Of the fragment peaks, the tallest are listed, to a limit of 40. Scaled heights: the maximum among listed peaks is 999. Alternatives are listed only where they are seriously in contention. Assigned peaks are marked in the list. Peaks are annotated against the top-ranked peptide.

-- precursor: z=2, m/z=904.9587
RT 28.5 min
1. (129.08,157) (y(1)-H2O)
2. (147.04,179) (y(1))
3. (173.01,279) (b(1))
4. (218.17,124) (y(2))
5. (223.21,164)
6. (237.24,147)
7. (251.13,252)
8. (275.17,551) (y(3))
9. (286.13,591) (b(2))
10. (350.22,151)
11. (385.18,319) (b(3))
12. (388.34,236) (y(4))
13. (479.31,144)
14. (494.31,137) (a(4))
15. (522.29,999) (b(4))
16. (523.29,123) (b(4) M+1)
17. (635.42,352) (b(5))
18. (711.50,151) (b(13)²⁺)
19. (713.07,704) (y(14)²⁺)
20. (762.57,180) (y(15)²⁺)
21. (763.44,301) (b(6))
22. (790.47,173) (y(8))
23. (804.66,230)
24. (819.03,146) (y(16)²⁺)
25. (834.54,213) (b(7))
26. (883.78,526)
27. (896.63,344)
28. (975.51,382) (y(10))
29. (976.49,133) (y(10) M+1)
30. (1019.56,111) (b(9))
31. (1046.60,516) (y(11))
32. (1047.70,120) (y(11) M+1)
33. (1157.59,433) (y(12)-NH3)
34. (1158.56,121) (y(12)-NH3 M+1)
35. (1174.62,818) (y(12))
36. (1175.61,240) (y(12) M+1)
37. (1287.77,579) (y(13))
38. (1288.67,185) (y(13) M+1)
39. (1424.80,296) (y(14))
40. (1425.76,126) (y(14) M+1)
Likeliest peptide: [Carbamyl]-EIVHIQAGQCGNQIGAK 45%; [Carbamyl]-EIVHLQAGQCGNQIGAK 45%
Leucine and isoleucine cannot be told apart here.
Neutral mass: 1807.903 Da

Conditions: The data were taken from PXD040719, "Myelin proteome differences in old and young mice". Origin (species): Mus musculus. The sample: strain: C57BL/6J; material: sciatic nerve myelin fraction (pooled nerves); extract: myelin isolated by sucrose gradient ultracentrifugation. Proteins were cut into peptides with trypsin. Fragment spectra were generated by HCD and measured on Orbitrap Fusion Lumos. Low-resolution MS/MS; allow 0.5 m/z on fragment masses.